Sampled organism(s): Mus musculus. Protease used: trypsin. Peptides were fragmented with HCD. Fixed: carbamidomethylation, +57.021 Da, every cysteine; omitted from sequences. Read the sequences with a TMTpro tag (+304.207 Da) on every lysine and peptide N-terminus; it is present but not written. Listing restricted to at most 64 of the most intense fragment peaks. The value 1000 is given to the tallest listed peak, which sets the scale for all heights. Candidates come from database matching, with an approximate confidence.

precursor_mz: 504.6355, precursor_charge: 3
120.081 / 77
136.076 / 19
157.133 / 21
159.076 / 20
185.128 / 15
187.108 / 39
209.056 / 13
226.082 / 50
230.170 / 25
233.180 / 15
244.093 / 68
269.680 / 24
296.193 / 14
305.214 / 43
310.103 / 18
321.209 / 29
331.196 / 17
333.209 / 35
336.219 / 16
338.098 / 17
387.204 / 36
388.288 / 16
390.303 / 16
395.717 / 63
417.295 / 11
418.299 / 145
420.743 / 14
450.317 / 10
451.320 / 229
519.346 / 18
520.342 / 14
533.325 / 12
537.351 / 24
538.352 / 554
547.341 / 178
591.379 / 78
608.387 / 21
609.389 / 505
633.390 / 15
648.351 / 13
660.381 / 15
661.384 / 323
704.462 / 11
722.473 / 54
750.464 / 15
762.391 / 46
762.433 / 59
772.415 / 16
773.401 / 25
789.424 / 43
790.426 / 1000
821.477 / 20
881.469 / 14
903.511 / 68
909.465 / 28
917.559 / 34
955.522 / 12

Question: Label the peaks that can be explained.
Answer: [(157.133, "LA-CO internal"), (159.076, "AS internal"), (185.128, "LA internal"), (226.082, "EN-H2O internal"), (244.093, "EN internal"), (269.680, "y2^2"), (296.193, "y3-H2O^2"), (305.214, "whole tag"), (390.303, "a1"), (418.299, "b1"), (451.320, "y1"), (519.346, "a2"), (520.342, "y2-H2O"), (538.352, "y2"), (547.341, "b2"), (591.379, "y3-H2O"), (609.389, "y3"), (633.390, "a3"), (661.384, "b3"), (704.462, "y4-H2O"), (722.473, "y4"), (762.433, "a4"), (772.415, "b4-H2O"), (773.401, "b4-NH3"), (790.426, "b4"), (903.511, "b5")]

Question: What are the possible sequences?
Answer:
1. LENELASK (secure)

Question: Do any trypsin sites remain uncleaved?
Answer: Zero missed sites.

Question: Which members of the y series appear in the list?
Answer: y1, y2, y3 and y4.

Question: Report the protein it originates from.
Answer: Liprin-alpha-3 (Ppfia3, P60469), residues 329 to 336.